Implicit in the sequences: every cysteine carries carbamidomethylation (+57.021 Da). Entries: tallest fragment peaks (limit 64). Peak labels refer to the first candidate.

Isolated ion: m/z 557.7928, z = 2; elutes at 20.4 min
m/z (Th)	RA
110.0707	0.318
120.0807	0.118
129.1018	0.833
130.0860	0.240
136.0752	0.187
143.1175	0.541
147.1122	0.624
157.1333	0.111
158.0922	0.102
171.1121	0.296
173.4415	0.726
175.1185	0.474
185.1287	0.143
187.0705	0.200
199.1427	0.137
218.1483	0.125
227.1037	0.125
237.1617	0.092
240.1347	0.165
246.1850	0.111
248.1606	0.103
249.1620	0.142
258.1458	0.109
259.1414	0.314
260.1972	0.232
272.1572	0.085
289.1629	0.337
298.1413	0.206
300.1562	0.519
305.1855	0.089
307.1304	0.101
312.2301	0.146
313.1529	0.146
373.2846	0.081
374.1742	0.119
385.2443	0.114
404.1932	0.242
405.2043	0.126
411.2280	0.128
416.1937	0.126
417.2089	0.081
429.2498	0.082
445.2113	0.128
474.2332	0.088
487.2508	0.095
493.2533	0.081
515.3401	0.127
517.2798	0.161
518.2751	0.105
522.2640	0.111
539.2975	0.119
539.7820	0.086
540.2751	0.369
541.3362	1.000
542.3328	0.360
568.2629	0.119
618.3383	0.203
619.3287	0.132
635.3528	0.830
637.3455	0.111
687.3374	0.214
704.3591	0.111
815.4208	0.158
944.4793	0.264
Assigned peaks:
y1 +K 147.1122
y2 +T 248.1606
y3 +Y 411.2280
y4 +E 540.2751
y5 +F 687.3374
y6 +K 815.4208
y7 +E 944.4793
y8^2+ +V 522.2640
b2 +AV 171.1121
b3 +E 300.1562
b6 +KFE 704.3591
y1-18 129.1018
y1-17 130.0860
a2 143.1175
a3 272.1572
imm(F) 120.0807
imm(Y) 136.0752
Putative IDs:
1) AVEKFEYTK | very strong
Modified residues: none | Molecular formula: C52H79N11O16 | Monoisotopic mass: 1113.5706 Da | Precursor mass error: +0.4 ppm | Cleavages seen: 8 of 8 | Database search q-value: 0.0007 | Taxon: Fusobacterium nucleatum | Neutral mass: 1113.571 Da

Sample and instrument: Material from Fusobacterium nucleatum subsp. nucleatum ATCC 23726 was analysed. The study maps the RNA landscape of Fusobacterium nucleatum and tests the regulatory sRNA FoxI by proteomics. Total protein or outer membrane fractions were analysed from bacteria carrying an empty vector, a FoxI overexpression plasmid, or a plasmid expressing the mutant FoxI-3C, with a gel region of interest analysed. The sample: strain: ATCC 23726. The protease here was trypsin. Spectra were recorded on Orbitrap Fusion using HCD fragmentation.